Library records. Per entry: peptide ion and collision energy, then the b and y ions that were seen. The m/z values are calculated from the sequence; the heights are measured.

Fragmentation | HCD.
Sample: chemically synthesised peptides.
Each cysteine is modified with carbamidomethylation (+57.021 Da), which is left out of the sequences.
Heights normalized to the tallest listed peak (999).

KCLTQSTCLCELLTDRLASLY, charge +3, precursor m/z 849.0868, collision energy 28
182.08=939 "y1"
289.13=63 "b2"
295.17=558 "y2"
382.20=215 "y3"
402.22=93 "b3"
503.26=108 "b4"
546.76=53 "b9²⁺"
626.78=85 "b10²⁺"
631.32=102 "b5"
691.30=322 "b11²⁺"
718.36=97 "b6"
747.84=194 "b12²⁺"
804.38=106 "b13²⁺"
819.40=79 "b7"
837.45=219 "y7"
938.49=678 "y8"
979.43=137 "b8"
990.47=288 "b16²⁺"
1047.01=325 "b17²⁺"
1051.58=402 "y9"
1082.53=999 "b18²⁺"
1092.52=196 "b9"
1126.05=822 "b19²⁺"
1164.66=143 "y10"
1182.59=542 "b20²⁺"
1381.59=86 "b11"

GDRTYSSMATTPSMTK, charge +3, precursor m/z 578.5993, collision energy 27
147.11=87 "y1"
248.16=38 "y2"
282.15=135 "y5²⁺"
332.67=69 "y6²⁺"
379.20=44 "y3"
384.17=43 "b7²⁺"
449.69=57 "b8²⁺"
466.23=49 "y4"
485.21=32 "b9²⁺"
535.73=55 "b10²⁺"
563.29=999 "y5"
593.27=67 "b5"
664.33=419 "y6"
680.30=128 "b6"
765.38=700 "y7"
767.33=590 "b7"
836.42=526 "y8"
898.37=460 "b8"
967.46=48 "y9"
969.41=241 "b9"
1070.46=37 "b10"
1171.50=29 "b11"

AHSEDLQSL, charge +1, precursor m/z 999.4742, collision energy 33
132.10=19 "y1"
209.10=999 "b2"
296.14=352 "b3"
347.19=38 "y3"
425.18=191 "b4"
540.20=747 "b5"
653.29=546 "b6"
781.35=257 "b7"
868.38=98 "b8"
928.44=58 "y8"

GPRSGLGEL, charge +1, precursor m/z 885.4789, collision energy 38
155.08=426 "b2"
311.18=866 "b3"
398.21=297 "b4"
754.38=999 "b8"

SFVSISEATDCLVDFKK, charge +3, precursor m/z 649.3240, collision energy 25
147.11=19 "y1"
235.11=540 "b2"
275.21=14 "y2"
334.18=106 "b3"
421.21=33 "b4"
422.28=38 "y3"
537.30=48 "y4"
563.28=9 "y9²⁺"
598.80=36 "y10²⁺"
636.37=20 "y5"
663.32=45 "y11²⁺"
706.84=366 "y12²⁺"
749.46=8 "y6"
763.38=187 "y13²⁺"
806.90=970 "y14²⁺"
856.43=999 "y15²⁺"
909.49=50 "y7"
929.97=18 "y16²⁺"
1024.51=31 "y8"
1125.56=61 "y9"
1196.60=46 "y10"
1325.64=5 "y11"
1412.67=31 "y12"